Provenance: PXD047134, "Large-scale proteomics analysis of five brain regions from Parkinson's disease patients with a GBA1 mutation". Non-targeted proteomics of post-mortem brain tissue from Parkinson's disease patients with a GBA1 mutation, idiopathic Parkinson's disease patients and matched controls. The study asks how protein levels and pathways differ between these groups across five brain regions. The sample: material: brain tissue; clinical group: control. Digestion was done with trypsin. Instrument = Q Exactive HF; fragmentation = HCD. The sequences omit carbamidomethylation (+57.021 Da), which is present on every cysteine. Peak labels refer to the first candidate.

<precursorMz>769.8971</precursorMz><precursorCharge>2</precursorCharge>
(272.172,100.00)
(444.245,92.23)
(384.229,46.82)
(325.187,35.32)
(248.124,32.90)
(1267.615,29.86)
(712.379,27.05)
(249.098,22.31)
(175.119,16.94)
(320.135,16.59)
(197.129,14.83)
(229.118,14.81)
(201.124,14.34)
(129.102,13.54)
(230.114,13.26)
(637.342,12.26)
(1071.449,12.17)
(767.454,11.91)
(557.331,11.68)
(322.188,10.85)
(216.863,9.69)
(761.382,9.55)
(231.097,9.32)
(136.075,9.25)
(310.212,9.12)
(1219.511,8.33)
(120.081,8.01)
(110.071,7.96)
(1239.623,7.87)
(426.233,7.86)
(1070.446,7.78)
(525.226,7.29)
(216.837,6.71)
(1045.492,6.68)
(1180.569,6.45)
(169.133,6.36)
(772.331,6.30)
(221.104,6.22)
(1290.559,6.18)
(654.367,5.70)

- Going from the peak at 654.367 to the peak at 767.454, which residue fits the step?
  The gap comes to 113.087. The residue that fits is leucine or isoleucine (L/I), residue mass 113.084.

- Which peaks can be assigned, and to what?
  y1 +R (175.119) | y2 +P (272.172) | y5 +PRE (654.367) | y6 +I (767.454) | y6++ (384.229) | y12++ (712.379) | b2 +DL (229.118) | b7 (772.331) | b11 (1267.615) | y5-NH3 (637.342) | a2 (201.124) | a11 (1239.623) | prec-NH3++ (761.382)

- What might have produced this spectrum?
  DLLGEEDIPREPR, 99%

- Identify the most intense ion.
  For m/z 272.172, the assignment is y2: the last 2 residues (PR), charge 1+.

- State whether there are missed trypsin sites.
  The sequence shows 1: after R10.